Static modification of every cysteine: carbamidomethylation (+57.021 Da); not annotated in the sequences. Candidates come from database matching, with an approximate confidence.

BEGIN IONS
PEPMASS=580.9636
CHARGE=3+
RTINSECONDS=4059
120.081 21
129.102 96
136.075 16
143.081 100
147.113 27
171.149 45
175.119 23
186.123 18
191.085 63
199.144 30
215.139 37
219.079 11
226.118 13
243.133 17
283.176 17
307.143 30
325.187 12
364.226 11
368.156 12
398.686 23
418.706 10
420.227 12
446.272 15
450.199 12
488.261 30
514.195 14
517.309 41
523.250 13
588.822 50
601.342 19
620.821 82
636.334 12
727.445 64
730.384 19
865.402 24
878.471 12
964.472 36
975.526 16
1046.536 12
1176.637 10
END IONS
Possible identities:
* SMPGKPPGM(ox)DPIASALR, 90%
Calculated monoisotopic mass: 1739.8699 Da
Error: -0.5 ppm
Ions assigned: 175.119 (y1), 446.272 (y4), 517.309 (y5), 727.445 (y7), 364.226 (y7^2+), 1046.536 (y10), 620.821 (y12^2+), 219.079 (b2), 1176.637 (y12-64), 588.822 (y12-64^2+), 191.085 (a2), 283.176 (internal PGK), 514.195 (internal PPGM(ox)D)

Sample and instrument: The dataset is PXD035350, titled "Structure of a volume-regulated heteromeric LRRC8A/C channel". The study covers Homo sapiens and Mus musculus. The enzyme used for digestion was trypsin. Instrument: Orbitrap Exploris 480.